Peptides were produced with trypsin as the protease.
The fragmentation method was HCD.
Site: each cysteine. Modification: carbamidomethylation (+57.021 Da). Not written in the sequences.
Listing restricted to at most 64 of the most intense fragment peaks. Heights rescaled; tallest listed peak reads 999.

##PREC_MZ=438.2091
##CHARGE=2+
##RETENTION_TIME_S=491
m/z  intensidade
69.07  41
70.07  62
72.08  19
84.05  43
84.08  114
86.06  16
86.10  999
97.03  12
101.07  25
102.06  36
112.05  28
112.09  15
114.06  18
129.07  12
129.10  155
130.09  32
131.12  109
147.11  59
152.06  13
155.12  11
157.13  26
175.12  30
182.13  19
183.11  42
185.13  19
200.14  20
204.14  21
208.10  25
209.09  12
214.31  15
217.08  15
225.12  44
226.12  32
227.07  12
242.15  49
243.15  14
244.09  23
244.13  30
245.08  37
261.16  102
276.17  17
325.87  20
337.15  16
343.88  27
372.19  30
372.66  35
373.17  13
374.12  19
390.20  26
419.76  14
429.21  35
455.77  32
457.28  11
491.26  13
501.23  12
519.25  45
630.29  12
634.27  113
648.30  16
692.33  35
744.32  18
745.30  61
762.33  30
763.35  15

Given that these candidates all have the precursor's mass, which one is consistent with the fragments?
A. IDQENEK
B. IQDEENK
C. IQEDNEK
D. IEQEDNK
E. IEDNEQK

Which one? B, IQDEENK. b and y ions matched to peaks: 4 for A, 7 for B, 5 for C, 3 for D and 2 for E.

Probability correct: 99%
Fragment matches: [(84.05, "imm(E-H2O)"), (84.08, "imm(K-NH3)"), (86.10, "imm(L/I)"), (101.07, "imm(Q)"), (102.06, "imm(E)"), (129.10, "y1-H2O+"), (130.09, "y1-NH3+"), (147.11, "y1+"), (217.08, "int DE-CO"), (225.12, "b2-NH3+"), (227.07, "int DE-H2O"), (242.15, "b2+"), (244.09, "int QD"), (244.13, "y2-NH3+"), (245.08, "int DE"), (261.16, "y2+"), (372.19, "y3-H2O+"), (372.66, "y6-H2O++"), (373.17, "y3-NH3+"), (374.12, "int DEE"), (390.20, "y3+"), (501.23, "y4-H2O+"), (519.25, "y4+"), (634.27, "y5+"), (744.32, "y6-H2O+"), (745.30, "y6-NH3+"), (762.33, "y6+")]